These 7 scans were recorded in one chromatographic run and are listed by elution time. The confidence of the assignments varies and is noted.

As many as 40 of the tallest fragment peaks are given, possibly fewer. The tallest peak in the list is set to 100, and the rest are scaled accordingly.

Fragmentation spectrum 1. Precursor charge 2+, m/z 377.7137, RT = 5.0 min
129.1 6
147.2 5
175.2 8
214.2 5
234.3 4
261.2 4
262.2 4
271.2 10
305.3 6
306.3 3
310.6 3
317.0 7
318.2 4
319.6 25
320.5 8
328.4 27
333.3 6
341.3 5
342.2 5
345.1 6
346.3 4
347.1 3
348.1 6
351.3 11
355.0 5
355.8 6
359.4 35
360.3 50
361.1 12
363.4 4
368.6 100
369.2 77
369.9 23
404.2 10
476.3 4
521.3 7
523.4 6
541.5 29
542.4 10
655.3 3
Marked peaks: no ion series assigned
Potential peptides: unknown
Observed mass: 753.413 Da

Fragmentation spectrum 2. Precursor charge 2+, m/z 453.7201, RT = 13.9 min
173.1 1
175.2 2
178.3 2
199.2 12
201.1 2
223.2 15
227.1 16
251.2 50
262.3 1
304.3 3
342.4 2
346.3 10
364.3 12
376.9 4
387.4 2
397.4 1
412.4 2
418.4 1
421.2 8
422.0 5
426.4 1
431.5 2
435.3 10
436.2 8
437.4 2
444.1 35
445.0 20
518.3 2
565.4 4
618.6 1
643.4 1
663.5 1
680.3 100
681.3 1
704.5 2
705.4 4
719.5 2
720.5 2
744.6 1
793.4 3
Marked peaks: 304.3: y2 +ER | 565.4: y4 +NM[+15.9949] | 680.3: y5 +D | 793.4: y6 +I | 227.1: b2 +LI | 199.2: a2 | 681.3: y5 13C
Potential peptides: {"LIDNM[+15.9949]ER": "moderate"}
Observed mass: 905.426 Da

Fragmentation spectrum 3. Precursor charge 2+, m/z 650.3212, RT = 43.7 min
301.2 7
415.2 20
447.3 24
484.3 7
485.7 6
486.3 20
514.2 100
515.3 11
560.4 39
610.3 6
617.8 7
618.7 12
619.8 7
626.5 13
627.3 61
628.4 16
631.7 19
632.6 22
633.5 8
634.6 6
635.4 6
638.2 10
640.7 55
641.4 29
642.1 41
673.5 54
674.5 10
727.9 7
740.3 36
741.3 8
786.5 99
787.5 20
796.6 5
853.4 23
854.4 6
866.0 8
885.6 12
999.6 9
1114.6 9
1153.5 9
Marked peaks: 560.4: y5 | 999.6: y8 +LYY | 301.2: b2 +YH | 740.3: b5 +LYY | 1153.5: b9 | 641.4: prec-H2O++ | 741.3: b5 13C
Potential peptides: {"YHLYYNALDK": "very weak"}
Observed mass: 1298.628 Da

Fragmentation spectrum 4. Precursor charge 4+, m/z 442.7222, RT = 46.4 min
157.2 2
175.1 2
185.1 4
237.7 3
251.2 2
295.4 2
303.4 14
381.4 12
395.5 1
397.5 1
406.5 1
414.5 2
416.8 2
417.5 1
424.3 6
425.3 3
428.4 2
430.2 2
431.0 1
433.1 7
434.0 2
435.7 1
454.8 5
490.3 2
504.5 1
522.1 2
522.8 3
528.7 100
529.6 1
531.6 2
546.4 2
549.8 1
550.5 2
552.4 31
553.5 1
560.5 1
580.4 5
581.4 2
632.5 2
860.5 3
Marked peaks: no ion series assigned
Potential peptides: none found
Observed mass: 1766.860 Da

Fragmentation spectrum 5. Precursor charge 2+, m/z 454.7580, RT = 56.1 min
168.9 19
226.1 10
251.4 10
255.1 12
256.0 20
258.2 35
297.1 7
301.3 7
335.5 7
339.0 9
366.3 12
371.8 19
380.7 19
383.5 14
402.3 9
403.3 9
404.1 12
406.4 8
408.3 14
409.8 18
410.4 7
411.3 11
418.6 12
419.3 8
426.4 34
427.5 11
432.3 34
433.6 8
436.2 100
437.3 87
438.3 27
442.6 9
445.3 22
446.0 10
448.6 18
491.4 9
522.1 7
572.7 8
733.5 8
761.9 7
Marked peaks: no ion series assigned
Potential peptides: unknown
Observed mass: 907.501 Da

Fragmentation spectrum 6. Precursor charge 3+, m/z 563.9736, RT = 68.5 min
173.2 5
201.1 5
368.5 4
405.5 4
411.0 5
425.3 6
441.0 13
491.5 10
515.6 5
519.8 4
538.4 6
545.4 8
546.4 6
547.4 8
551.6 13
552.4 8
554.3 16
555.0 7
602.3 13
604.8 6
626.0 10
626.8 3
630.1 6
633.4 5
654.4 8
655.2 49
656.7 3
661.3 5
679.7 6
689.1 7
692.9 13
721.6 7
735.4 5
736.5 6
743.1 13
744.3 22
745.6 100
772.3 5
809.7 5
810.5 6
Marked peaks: no ion series assigned
Potential peptides: none found
Observed mass: 1688.899 Da

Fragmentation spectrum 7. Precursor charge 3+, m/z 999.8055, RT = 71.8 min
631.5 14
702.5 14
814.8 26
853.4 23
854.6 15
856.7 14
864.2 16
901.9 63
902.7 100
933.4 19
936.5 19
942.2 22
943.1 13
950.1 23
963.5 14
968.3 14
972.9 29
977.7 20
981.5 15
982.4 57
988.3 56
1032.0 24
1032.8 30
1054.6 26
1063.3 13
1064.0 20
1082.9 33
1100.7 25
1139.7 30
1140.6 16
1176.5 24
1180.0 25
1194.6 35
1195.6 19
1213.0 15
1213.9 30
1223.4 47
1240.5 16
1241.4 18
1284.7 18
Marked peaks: no ion series assigned
Potential peptides: unidentified
Observed mass: 2996.395 Da

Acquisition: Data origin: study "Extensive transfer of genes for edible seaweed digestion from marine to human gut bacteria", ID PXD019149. Derived from Bacteroides thetaiotaomicron. Recorded for this sample: strain: 3731. Enzyme used for proteolysis: trypsin. For these measurements the instrument was LTQ Orbitrap Classic and fragmentation was done by CID. Fragment tolerance: 0.5 m/z.